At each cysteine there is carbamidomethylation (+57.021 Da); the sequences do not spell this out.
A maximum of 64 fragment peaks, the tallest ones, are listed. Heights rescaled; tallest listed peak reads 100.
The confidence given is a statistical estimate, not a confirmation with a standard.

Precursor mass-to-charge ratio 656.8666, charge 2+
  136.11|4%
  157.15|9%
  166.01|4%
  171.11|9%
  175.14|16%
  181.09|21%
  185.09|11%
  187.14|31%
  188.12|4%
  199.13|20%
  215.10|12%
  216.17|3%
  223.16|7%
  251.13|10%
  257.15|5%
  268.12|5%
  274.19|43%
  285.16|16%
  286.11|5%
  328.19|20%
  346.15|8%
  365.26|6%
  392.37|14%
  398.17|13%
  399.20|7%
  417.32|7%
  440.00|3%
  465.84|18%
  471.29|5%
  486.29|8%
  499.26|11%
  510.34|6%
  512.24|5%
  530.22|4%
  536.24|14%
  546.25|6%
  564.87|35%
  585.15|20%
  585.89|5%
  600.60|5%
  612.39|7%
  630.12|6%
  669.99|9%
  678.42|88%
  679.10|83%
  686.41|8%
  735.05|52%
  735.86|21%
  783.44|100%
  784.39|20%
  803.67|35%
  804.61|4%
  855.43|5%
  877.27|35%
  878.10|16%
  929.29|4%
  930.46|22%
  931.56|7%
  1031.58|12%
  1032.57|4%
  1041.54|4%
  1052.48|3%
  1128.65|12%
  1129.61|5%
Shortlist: {"IAPTFPSLPDVR": "99%"}
Precursor mass error: -0.0 ppm | Cleavages seen: 7 of 11 | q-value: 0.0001 | Taxon: Mycolicibacterium smegmatis | Measured neutral mass: 1311.719 Da | Order not shown by the fragments: I1-A2, P6-L8, P9-D10
Peak annotations:
157.15 → a2 or y1-H2O
175.14 → y1
185.09 → b2
257.15 → y2-NH3
274.19 → y2
365.26 → b4-H2O
392.37 → y7^2
465.84 → y8^2
486.29 → y4
512.24 → b5-H2O
530.22 → b5
564.87 → y10^2
783.44 → y7
784.39 → y7 M+1
930.46 → y8
931.56 → y8 M+1
1031.58 → y9
1032.57 → y9 M+1
1128.65 → y10
1129.61 → y10 M+1

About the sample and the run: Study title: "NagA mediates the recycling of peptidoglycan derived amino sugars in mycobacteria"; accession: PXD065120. The sample was obtained from Mycolicibacterium smegmatis. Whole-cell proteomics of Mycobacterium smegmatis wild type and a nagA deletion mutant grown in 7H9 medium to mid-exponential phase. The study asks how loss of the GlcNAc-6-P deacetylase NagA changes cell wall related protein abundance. Experimental condition: material: whole cells; medium: Middlebrook 7H9; time: mid-exponential phase (OD600 0.8); genotype: nagA deletion mutant. The proteins were cleaved with trypsin. The mass spectrometer used for acquisition was Orbitrap Fusion. Fragments were measured at unit resolution, so match them within 0.5 m/z.